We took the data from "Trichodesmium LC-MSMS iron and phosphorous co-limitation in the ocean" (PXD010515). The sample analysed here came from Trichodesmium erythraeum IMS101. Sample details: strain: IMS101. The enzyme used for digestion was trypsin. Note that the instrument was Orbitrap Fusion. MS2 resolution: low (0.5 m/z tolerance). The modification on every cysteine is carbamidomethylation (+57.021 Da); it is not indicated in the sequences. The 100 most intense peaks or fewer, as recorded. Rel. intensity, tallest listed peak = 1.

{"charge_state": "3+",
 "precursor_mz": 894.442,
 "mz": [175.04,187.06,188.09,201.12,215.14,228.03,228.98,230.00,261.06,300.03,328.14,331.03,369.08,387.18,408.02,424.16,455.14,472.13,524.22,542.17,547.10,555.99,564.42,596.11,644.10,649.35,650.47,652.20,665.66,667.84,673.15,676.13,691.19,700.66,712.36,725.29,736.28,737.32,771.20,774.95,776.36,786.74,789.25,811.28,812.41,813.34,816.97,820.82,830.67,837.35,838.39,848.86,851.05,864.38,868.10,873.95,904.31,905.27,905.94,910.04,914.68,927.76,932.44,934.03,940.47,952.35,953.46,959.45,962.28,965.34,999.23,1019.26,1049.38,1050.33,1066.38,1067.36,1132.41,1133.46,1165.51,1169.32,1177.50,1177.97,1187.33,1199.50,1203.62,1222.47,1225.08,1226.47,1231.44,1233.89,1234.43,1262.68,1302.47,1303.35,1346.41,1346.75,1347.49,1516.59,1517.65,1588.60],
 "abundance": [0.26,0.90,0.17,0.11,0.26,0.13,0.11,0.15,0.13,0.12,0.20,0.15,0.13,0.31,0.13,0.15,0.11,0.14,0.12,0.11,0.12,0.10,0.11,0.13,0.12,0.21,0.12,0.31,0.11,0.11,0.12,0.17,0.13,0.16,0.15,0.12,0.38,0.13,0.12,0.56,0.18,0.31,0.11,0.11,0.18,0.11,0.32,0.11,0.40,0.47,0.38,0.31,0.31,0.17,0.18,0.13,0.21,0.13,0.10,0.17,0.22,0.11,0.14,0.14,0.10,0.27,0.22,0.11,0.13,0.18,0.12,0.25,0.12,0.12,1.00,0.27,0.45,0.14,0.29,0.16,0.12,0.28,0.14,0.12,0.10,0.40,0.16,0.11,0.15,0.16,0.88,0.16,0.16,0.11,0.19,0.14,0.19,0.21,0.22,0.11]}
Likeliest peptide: TILDELDRGSMDLGVNDTSFDLVR (prob. 0.99)
Molecular formula: C113H185N31O42S
Share of listed intensity explained: 36%
Bond coverage: 13 of 23
Observed mass: 2680.304 Da
Residues whose order the peaks leave open: T1-I2, D4-L6, D7-M11, D12-L13, F20-D21, L22-V23
Matched peaks: 175.04 y1 +R; 387.18 y3 +LV; 649.35 y5 +FD; 736.28 y6 +S; 837.35 y7 +T; 952.35 y8 +D; 1066.38 y9 +N; 1165.51 y10 +V; 1222.47 y11 +G; 999.23 y18^2; 1177.97 y21^2 +DEL; 1234.43 y22^2 +L; 215.14 b2 +TI; 328.14 b3 +L; 1231.44 b11; 1516.59 b14 +DLG; 1049.38 y9-NH3; 187.06 a2; 737.32 y6 isotope; 1067.36 y9 isotope; 1517.65 b14 isotope